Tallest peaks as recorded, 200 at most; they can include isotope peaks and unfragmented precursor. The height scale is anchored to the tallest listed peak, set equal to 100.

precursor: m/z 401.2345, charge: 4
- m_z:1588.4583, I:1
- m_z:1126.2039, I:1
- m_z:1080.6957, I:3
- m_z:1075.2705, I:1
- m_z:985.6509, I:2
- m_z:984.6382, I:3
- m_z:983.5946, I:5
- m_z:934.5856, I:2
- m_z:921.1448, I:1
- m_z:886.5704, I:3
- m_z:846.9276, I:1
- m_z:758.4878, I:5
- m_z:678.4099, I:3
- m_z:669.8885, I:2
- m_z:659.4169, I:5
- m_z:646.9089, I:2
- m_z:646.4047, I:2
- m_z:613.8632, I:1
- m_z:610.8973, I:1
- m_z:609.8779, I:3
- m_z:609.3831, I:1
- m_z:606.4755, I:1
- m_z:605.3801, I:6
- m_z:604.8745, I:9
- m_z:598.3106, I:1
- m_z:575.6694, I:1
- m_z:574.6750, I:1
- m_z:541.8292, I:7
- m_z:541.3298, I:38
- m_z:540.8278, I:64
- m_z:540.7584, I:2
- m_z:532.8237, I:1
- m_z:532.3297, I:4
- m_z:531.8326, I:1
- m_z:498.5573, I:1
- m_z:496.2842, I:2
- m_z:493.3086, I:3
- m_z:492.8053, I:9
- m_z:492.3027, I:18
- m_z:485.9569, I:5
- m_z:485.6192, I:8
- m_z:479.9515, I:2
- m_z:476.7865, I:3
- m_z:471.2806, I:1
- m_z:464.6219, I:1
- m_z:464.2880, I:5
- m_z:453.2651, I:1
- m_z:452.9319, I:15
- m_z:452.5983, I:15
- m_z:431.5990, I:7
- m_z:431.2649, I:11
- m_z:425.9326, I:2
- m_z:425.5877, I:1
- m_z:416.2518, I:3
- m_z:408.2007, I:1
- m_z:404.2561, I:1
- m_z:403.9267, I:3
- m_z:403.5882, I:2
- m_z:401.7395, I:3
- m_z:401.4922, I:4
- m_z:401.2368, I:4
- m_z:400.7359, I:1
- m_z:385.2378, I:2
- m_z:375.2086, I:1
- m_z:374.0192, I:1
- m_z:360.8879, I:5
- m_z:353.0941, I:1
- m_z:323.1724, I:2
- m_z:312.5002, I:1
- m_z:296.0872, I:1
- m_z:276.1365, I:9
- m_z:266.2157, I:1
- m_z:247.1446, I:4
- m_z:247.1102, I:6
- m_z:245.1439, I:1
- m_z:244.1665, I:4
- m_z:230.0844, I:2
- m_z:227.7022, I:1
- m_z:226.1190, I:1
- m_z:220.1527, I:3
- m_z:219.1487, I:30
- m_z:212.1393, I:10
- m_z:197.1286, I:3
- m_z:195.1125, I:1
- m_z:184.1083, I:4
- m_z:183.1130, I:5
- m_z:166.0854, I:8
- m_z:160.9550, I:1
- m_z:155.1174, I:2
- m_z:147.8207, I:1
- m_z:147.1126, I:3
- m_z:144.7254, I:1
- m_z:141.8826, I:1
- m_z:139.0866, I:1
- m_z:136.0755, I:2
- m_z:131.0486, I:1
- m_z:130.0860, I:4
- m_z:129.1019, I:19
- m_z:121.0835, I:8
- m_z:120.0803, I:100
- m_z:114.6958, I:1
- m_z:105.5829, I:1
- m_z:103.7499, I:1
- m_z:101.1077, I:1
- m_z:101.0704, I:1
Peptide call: FVM[Oxidation]KPPQVVRVGTK
Match confidence: near certain
Modified residues: oxidation on M3 | Elemental formula: C73H124N20O18S | Precursor mass error: -2.1 ppm | Matched intensity: 73% | Backbone bonds with an ion: 9 of 13 | Protein match: Eukaryotic translation initiation factor 2 subunit 2 (EIF2S2, P20042)
Peak identities:
- immonium Q, 101.0704
- immonium K, 101.1077
- immonium F, 120.0803
- immonium F iso1, 121.0835
- y1-H2O, 129.1019
- y1-NH3, 130.0860
- y1, 147.1126
- internal PP, 195.1125
- a2, 219.1487
- a2 iso1, 220.1527
- internal PQ, 226.1190
- internal VM[Oxidation], 247.1102
- b2, 247.1446
- internal M[Oxidation]K, 276.1365
- internal PPQ, 323.1724
- y10(3+), 360.8879
- internal VM[Oxidation]K, 375.2086
- prec-CH4SO(4+), 385.2378
- prec(4+), 401.2368
- y11(3+), 403.5882
- y11(3+) iso1, 403.9267
- y4, 404.2561
- y12(3+), 452.5983
- y12(3+) iso1, 452.9319
- y12(3+) iso2, 453.2651
- y13(3+), 485.6192
- y13(3+) iso1, 485.9569
- y9(2+), 492.3027
- y9(2+) iso1, 492.8053
- y9(2+) iso2, 493.3086
- y10-H2O(2+), 531.8326
- y10(2+), 540.8278
- y10(2+) iso1, 541.3298
- y10(2+) iso2, 541.8292
- y11(2+), 604.8745
- y11(2+) iso1, 605.3801
- y6, 659.4169
- y12-NH3(2+), 669.8885
- y7, 758.4878
- y9, 983.5946

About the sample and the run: The biological source of the sample is Homo sapiens. The protease here was trypsin. Fragmentation = HCD.